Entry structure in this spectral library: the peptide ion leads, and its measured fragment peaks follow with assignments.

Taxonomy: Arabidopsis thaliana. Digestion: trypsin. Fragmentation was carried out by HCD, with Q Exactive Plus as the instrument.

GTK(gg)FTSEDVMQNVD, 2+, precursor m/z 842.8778
101.071; 39.0 immonium Q
104.053; 38.3 immonium M
110.071; 34.9
120.081; 52.7 immonium F
129.103; 39.3
136.076; 73.5
147.112; 33.2
175.119; 33.9
185.092; 29.0
186.123; 89.2
214.118; 82.1
233.112; 46.8 y2
243.108; 52.1
260.106; 74.1
261.155; 33.6
332.163; 21.8
347.157; 32.3 y3
348.187; 52.9
374.151; 55.1 internal MQN
401.213; 48.4 b3
457.206; 34.2 y4-H2O
473.216; 28.2 internal VMQN
475.217; 38.1 y4
548.279; 24.0 b4
589.228; 30.9 y5-NH3
606.261; 32.6 y5
642.297; 26.7
649.331; 36.8 b5
669.804; 23.9 b11^2
726.830; 22.7 b12^2
742.840; 20.9
825.391; 21.5
833.901; 27.5
837.520; 29.1
908.593; 22.6
1043.503; 22.5
1079.499; 98.6 b9
1082.488; 100.0
1151.532; 24.8
1210.534; 70.6 b10
Conf.: near certain, 99%